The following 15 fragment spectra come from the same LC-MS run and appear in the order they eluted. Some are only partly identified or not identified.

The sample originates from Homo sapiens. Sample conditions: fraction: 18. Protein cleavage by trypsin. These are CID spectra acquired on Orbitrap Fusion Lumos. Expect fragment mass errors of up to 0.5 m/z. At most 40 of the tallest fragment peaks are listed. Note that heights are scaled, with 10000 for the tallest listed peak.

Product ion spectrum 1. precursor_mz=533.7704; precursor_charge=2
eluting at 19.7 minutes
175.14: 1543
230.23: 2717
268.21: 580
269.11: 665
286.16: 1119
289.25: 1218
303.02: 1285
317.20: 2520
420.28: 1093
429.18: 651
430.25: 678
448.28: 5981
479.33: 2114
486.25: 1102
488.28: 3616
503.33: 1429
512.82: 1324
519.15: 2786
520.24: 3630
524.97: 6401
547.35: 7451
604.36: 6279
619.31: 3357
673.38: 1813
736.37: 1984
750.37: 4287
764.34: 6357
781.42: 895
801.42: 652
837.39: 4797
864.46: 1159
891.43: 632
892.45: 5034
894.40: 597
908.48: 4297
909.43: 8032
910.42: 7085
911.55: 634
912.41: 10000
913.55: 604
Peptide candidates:
1. [TMT6plex]-SMVGC[Carbamidomethyl]QR, 0.99
Mass error: +0.0 ppm
Backbone bonds with an ion: 6 of 6
Peak labels:
175.14	y1
286.16	y2-17
289.25	a1
317.20	b1
420.28	a2
430.25	b2-18
448.28	b2
520.24	y4
524.97	p-18(2+)
547.35	b3
604.36	b4
619.31	y5
736.37	a5
750.37	y6
764.34	b5
864.46	a6
892.45	b6

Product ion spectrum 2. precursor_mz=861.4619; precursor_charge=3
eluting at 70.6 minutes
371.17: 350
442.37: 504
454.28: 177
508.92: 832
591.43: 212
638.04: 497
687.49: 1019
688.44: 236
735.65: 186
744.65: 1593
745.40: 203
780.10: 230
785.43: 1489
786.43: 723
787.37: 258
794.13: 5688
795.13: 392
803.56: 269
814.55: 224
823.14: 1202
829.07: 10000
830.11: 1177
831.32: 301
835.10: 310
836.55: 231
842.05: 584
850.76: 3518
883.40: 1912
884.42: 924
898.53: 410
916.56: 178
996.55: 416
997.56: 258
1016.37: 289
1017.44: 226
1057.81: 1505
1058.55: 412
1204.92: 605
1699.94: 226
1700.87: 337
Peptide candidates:
1. [TMT6plex]-K[TMT6plex]SNLDEEVNVIPPHT[Phospho]PVR, 0.95
Mass error: -1.2 ppm
Backbone bonds with an ion: 8 of 17
Peak labels:
371.17	y3
454.28	y4-98
508.92	b5(2+)
591.43	y5-98
638.04	b7(2+)
687.49	b8(2+)
744.65	b9(2+)
794.13	b10(2+)
803.56	b17(3+)
829.07	p-98(3+)
850.76	b11(2+)
883.40	y7
884.42	y7 isotope
898.53	y8-98
996.55	y8
1057.81	b15-98(2+)
1204.92	b17(2+)
1699.94	b11

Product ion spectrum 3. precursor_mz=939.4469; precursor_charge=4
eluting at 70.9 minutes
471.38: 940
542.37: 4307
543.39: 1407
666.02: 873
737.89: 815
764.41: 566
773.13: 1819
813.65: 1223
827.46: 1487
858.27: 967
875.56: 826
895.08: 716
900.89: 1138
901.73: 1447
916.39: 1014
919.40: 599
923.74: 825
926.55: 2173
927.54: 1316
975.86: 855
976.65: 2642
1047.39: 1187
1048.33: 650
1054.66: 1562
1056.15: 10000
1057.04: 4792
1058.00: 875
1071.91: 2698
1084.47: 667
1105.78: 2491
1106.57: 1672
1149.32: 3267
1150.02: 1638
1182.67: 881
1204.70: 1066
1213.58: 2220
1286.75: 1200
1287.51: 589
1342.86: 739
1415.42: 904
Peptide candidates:
1. [TMT6plex]-QLAPGMVQQM[Oxidation]QSVC[Carbamidomethyl]SDC[Carbamidomethyl]N[Deamidated]GEGEVINEK[TMT6plex]DR, 0.55
2. [TMT6plex]-QLAPGMVQQM[Oxidation]QSVC[Carbamidomethyl]SDC[Carbamidomethyl]NGEGEVINEK[TMT6plex]DR selected as M+1, 0.30
Peak labels for the leading candidate:
471.38	b2
542.37	b3
543.39	b3 isotope
737.89	y11(2+) or y17(3+)
773.13	b12(2+)
827.46	b6
875.56	y13(2+)
926.55	b7
927.54	b7 isotope
976.65	y15(2+)
1054.66	b8
1056.15	y16(2+)
1071.91	y26(3+)
1149.32	y18(2+)
1182.67	b9
1204.70	y19-18(2+)
1213.58	y19(2+)
1342.86	y21-17(2+)
1415.42	y22(2+)

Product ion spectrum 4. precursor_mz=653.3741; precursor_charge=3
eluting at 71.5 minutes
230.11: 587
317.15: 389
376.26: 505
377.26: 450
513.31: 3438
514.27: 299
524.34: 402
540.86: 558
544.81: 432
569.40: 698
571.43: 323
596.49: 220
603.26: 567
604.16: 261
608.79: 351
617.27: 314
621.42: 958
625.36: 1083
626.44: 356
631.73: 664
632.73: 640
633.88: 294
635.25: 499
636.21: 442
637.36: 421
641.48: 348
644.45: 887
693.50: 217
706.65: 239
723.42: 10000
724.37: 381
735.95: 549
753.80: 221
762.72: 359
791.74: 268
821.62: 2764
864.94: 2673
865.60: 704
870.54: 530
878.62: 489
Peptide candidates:
1. [TMT6plex]-FTSQQGPIK[TMT6plex]PVSPN, 0.99
Mass error: -1.7 ppm
Backbone bonds with an ion: 7 of 13
Peak labels:
230.11	y2
317.15	y3
513.31	y5
514.27	y5 isotope
540.86	y8(2+)
544.81	b8(2+)
569.40	y9(2+)
625.36	y10-17(2+)
693.50	b4
723.42	b9(2+)
821.62	b11(2+)
864.94	b12(2+)
870.54	y6
878.62	b6

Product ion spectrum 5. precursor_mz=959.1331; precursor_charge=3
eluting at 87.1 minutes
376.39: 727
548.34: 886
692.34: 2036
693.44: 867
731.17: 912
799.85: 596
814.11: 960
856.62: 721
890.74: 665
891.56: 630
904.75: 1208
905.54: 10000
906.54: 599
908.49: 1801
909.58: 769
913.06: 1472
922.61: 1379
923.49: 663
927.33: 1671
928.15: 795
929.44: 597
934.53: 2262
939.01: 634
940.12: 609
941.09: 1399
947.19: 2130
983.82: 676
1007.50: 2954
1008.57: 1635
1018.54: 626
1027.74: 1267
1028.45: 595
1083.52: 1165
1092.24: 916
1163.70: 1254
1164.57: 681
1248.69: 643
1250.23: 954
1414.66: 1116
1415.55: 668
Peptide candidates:
1. [TMT6plex]-EFTTTVVSC[Carbamidomethyl]C[Carbamidomethyl]PAELQTEGSN[Deamidated]GK[TMT6plex] selected as M+1, 0.65
Peak labels:
376.39	y1
548.34	y3
692.34	y5
693.44	y5 isotope
731.17	y12(2+)
856.62	b13(2+)
905.54	y7-17
906.54	y7-17 isotope
908.49	b6
909.58	b6 isotope
913.06	b14(2+)
922.61	y7
923.49	y7 isotope
934.53	y15(2+)
983.82	y16(2+)
1007.50	b7
1008.57	b7 isotope
1018.54	b16-18(2+)
1027.74	b16(2+)
1092.24	b17(2+)
1163.70	y9
1164.57	y9 isotope
1250.23	b21(2+)
1414.66	b10
1415.55	b10 isotope

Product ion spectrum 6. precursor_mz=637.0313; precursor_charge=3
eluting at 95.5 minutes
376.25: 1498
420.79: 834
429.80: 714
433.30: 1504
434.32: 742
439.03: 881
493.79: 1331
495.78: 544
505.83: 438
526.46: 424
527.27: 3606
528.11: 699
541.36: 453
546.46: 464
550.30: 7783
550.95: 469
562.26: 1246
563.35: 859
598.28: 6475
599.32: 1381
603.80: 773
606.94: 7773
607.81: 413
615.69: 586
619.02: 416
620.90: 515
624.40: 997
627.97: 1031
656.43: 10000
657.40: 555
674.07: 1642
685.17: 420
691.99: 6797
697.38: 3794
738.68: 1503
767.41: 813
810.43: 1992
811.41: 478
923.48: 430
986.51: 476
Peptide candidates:
1. [TMT6plex]-QVAASTAQLLVAC[Trioxidation]K[TMT6plex], 0.90
Mass error: -1.8 ppm
Backbone bonds with an ion: 8 of 13
Peak labels:
376.25	y1
420.79	b7-18(2+)
429.80	b7(2+)
493.79	b8(2+)
526.46	y7(2+)
527.27	y2
528.11	y2 isotope
541.36	b9-18(2+)
550.30	b9(2+)
562.26	y8(2+)
598.28	y3
606.94	b10(2+)
691.99	b12(2+)
697.38	y4
767.41	b13(2+) or y13-18(2+)
810.43	y5
811.41	y5 isotope
923.48	y6
986.51	b8

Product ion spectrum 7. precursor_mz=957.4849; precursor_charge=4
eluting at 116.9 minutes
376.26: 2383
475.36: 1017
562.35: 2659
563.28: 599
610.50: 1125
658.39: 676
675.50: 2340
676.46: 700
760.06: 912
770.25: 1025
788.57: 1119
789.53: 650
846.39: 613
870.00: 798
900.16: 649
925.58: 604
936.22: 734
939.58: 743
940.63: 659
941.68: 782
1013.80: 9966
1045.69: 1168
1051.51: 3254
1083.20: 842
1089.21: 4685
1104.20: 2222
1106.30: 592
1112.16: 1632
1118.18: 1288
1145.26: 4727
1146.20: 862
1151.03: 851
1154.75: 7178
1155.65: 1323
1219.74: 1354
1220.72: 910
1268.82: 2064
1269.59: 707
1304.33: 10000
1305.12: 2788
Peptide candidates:
1. [TMT6plex]-M[Oxidation]DC[Carbamidomethyl]QETPEGYK[TMT6plex]VMYTPMAPGNYLISVK[TMT6plex] selected as M+1, 0.45
2. [TMT6plex]-MDC[Carbamidomethyl]QETPEGYK[TMT6plex]VM[Oxidation]YTPMAPGNYLISVK[TMT6plex] selected as M+1, 0.40
Peak labels for the leading candidate:
376.26	y1
475.36	y2
562.35	y3
563.28	y3 isotope
610.50	y9(2+)
658.39	y4-17
675.50	y4
676.46	y4 isotope
760.06	y12(2+)
788.57	y5
789.53	y5 isotope
939.58	y21(3+)
1104.20	b14(2+)
1154.75	b15(2+)
1219.74	y9
1220.72	y9 isotope
1268.82	b17(2+)
1304.33	b18(2+)

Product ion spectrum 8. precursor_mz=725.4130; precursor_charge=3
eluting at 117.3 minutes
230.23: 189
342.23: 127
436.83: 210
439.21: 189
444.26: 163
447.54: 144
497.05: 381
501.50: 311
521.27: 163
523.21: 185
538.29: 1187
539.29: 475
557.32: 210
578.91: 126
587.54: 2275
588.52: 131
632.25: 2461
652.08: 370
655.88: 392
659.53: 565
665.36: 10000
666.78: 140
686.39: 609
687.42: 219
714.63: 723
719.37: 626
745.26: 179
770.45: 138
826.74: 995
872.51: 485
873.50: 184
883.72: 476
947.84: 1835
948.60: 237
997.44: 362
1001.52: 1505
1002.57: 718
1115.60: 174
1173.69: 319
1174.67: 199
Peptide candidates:
1. [TMT6plex]-TILEWEPK[TMT6plex]PVNQVY, 0.99
Mass error: -0.8 ppm
Backbone bonds with an ion: 10 of 13
Peak labels:
436.83	b5(2+)
444.26	b2
523.21	y4
557.32	b3
587.54	y8(2+)
652.08	y9(2+)
665.36	b13(3+)
686.39	b4
687.42	b4 isotope
719.37	y6
826.74	b10(2+)
872.51	b5
873.50	b5 isotope
883.72	b11(2+)
947.84	b12(2+)
1001.52	b6
1002.57	b6 isotope
1173.69	y8
1174.67	y8 isotope

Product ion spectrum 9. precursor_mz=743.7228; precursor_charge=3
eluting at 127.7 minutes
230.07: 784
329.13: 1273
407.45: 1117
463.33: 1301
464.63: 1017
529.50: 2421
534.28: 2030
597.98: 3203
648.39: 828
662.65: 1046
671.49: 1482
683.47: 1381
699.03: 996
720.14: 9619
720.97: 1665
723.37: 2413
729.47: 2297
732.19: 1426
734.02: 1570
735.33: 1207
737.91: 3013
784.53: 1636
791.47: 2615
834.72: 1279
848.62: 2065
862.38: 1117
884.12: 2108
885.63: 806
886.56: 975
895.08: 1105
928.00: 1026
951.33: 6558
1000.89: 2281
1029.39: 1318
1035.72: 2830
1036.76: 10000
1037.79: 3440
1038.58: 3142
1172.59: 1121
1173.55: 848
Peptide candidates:
1. [TMT6plex]-VLQLTSWDEDAWASK[TMT6plex] plus a sodium ion in place of a proton (+21.982 Da), site not determined, 0.90
Peak labels:
329.13	b1
463.33	y2
529.50	b7(2+) or y7(2+)
534.28	y3
683.47	b4
720.14	b10(2+)
723.37	y10(2+)
737.91	p-18(3+)
784.53	b5
791.47	y5
848.62	b12(2+)
884.12	b13(2+)
885.63	y13-18(2+)
951.33	y14(2+)
1172.59	y8
1173.55	y8 isotope

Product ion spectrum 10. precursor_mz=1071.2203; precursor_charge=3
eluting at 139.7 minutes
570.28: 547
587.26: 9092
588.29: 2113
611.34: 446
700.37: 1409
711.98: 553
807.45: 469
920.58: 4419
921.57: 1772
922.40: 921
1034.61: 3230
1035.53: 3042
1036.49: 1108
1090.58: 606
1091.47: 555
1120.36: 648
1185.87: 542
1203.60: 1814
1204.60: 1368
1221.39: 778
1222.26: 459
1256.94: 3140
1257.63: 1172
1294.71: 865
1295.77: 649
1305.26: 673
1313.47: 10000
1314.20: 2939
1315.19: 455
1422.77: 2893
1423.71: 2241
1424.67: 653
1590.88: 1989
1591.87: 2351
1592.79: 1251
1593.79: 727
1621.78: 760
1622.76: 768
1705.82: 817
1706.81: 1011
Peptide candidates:
1. [TMT6plex]-AVPNPVINPYQPAPPSGYFMAAIPQTQN, 0.90
Mass error: +0.5 ppm
Backbone bonds with an ion: 11 of 27
Peak labels:
570.28	y5-17
587.26	y5
588.29	y5 isotope
611.34	b4
700.37	y6
711.98	b11(2+)
807.45	b6
920.58	b7
921.57	b7 isotope
1034.61	b8
1185.87	b20(2+)
1221.39	b21(2+)
1256.94	b22(2+)
1294.71	b10
1295.77	b10 isotope
1313.47	b23(2+)
1422.77	b11
1423.71	b11 isotope
1590.88	b13
1591.87	b13 isotope
1621.78	y15
1622.76	y15 isotope

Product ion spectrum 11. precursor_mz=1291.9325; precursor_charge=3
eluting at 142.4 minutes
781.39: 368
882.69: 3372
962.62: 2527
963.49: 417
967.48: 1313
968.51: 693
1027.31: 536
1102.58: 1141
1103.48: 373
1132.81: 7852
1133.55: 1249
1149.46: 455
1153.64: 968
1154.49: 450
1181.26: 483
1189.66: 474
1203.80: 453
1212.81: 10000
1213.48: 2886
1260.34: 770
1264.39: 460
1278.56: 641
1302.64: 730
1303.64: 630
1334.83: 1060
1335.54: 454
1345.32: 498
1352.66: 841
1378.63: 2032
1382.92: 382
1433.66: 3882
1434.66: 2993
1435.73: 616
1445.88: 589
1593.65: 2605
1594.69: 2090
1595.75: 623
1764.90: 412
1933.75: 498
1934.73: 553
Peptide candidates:
1. [TMT6plex]-VETNQDWSLM[Oxidation]C[Carbamidomethyl]PNEC[Carbamidomethyl]PGLDEVWGEEFEK[TMT6plex] selected as M+1, 0.55
2. [TMT6plex]-VETNQDWSLMC[Carbamidomethyl]PNEC[Carbamidomethyl]P[Oxidation]GLDEVWGEEFEK[TMT6plex] selected as M+1, 0.15
3. [TMT6plex]-VETNQDWSLMC[Carbamidomethyl]P[Oxidation]NEC[Carbamidomethyl]PGLDEVWGEEFEK[TMT6plex] selected as M+1, 0.10
4. [TMT6plex]-VETNQDWSLM[Oxidation]C[Carbamidomethyl]PN[Deamidated]EC[Carbamidomethyl]PGLDEVWGEEFEK[TMT6plex], 0.05
Peak labels for the leading candidate:
781.39	y4
882.69	y13(2+)
962.62	y14(2+)
967.48	y6
968.51	y6 isotope
1027.31	y15(2+)
1102.58	b7
1103.48	b7 isotope
1132.81	y17(2+) or b17(2+)
1153.64	y7
1154.49	y7 isotope
1189.66	b8
1212.81	y18(2+)
1302.64	b9
1303.64	b9 isotope

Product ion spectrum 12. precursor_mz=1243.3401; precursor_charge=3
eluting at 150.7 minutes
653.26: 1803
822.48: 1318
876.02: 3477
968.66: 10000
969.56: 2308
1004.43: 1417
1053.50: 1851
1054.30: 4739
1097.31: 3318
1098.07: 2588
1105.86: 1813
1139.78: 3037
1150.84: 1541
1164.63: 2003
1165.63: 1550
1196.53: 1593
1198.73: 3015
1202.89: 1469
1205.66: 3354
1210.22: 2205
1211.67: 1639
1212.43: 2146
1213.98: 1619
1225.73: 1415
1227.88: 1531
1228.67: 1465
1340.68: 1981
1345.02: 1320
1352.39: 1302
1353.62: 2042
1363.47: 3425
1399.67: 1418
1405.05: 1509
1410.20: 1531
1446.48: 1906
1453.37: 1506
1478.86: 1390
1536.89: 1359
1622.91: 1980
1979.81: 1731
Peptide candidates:
1. [TMT6plex]-FNGSTEALDK[TMT6plex]LDADAVSPTVSQLSAVFEK[TMT6plex] selected as M+1, 0.65
2. [TMT6plex]-FN[Deamidated]GSTEALDK[TMT6plex]LDADAVSPTVSQLSAVFEK[TMT6plex], 0.25
Peak labels for the leading candidate:
822.48	y5
968.66	b14(2+)
1004.43	b15(2+) or y7-18
1053.50	b16(2+)
1097.31	b17(2+)
1150.84	y8
1164.63	b9
1165.63	b9 isotope
1196.53	b19(2+)
1353.62	b22(2+)
1410.20	b23(2+)
1453.37	b24(2+)

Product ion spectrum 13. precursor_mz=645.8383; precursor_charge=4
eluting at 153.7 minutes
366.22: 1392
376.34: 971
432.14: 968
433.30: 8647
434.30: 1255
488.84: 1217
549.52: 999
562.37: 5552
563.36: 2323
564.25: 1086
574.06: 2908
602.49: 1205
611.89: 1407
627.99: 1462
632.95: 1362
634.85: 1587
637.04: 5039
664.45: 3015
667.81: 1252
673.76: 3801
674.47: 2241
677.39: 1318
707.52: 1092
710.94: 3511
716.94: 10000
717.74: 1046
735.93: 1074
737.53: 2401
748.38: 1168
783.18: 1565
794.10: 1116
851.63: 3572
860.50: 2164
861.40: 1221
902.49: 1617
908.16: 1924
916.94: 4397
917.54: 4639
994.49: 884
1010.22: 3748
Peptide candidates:
1. [TMT6plex]-YGINTTDIFQTVDLWEGK[TMT6plex] plus a sodium ion in place of a proton (+21.982 Da), site not determined, 0.90
Peak labels:
376.34	y1
433.30	y2
434.30	y2 isotope
549.52	y7(2+)
562.37	y3
627.99	b9(2+)
677.39	b4
737.53	y10(2+)
748.38	y4
783.18	b12-18(2+)
794.10	y11(2+)
851.63	y12(2+)
860.50	b13(2+)
908.16	b14-18(2+)
916.94	b14(2+)
994.49	b7
1010.22	b15(2+)

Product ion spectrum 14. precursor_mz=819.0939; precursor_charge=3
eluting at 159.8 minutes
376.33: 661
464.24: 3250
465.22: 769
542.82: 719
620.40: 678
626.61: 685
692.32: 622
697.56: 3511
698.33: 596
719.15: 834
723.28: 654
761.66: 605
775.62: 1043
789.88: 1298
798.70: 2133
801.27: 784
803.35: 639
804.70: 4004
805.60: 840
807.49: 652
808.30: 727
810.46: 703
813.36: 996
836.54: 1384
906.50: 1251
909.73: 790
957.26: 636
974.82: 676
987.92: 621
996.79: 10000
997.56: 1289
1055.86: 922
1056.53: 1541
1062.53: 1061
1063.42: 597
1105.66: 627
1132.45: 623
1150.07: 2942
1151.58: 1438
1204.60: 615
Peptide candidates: not identified

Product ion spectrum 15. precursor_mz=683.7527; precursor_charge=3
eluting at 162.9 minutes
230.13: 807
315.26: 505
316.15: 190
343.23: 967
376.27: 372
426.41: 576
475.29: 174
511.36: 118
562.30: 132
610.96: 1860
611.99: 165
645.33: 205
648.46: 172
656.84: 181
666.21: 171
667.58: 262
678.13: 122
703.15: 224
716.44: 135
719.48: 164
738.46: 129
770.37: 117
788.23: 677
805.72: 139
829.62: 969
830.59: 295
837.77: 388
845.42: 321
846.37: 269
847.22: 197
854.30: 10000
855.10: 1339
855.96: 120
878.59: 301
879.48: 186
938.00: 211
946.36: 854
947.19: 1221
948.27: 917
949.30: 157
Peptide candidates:
1. [TMT6plex]-IPAFLNVVDIAGLVK[TMT6plex] + a sodium ion in place of a proton (+21.982 Da) (site open), 0.90
Peak labels:
315.26	a1
343.23	b1
376.27	y1
610.96	b9(2+)
645.33	y4
667.58	b10(2+)
703.15	b11(2+)
788.23	b13(2+)
829.62	y6
830.59	y6 isotope
837.77	b14(2+)
854.30	y14(2+)